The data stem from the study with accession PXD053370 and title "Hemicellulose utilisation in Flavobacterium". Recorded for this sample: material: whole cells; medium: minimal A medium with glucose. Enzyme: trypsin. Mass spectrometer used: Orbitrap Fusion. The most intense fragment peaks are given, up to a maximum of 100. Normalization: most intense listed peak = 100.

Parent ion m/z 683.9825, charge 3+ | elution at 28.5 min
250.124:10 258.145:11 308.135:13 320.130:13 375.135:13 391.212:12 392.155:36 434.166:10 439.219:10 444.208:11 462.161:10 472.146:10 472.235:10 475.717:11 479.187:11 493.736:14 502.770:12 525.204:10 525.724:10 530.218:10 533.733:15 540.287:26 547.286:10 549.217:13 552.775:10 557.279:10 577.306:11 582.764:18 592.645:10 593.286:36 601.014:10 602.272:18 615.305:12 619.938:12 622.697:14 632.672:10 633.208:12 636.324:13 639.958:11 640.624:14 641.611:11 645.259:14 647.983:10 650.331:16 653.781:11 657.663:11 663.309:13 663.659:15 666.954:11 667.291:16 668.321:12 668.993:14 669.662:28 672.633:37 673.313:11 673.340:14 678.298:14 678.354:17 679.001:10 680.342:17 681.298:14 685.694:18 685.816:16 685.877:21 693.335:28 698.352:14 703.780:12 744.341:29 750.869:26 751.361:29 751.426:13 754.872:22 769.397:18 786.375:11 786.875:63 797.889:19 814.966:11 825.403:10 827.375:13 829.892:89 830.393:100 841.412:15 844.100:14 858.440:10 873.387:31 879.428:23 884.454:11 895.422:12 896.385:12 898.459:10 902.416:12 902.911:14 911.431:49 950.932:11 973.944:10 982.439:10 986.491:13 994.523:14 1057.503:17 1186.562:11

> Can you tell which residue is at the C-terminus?
Arginine, symbol R.

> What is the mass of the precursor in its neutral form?
2048.926 Da, from (m/z − 1.00728) × 3.

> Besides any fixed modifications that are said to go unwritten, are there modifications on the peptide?
Yes. Present: oxidation on M14.

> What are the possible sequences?
NNYSADSIQALEGM[Oxidation]EHVR (very high, 99%)

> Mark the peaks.
375.135 (b3-NH3), 392.155 (b3), 444.208 (int(DSIQ)), 462.161 (b4-NH3), 479.187 (b4), 493.736 (y8++), 540.287 (y4), 593.286 (y10++), 678.298 (precursor-NH3+++), 680.342 (y6-CH4SO), 693.335 (y12++), 744.341 (y6), 750.869 (y13++), 786.375 (y14++), 797.889 (y15-CH4SO++), 829.892 (y15++), 830.393 (y15++ iso1), 873.387 (y7), 879.428 (y16-CH4SO++), 902.416 (y16-H2O++), 902.911 (y16-NH3++), 911.431 (y16++), 1057.503 (y9)

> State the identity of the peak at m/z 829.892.
It is y15++ at m/z 829.892: the last 15 residues (SADSIQALEGMEHVR), charge 2+.

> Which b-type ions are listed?
b3 and b4.

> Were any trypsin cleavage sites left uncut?
No, none.

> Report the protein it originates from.
DNA gyrase subunit B (gyrB, A0A246GA29, Flavobacterium columnare), residues 8 to 25 (shared; other genes: 1).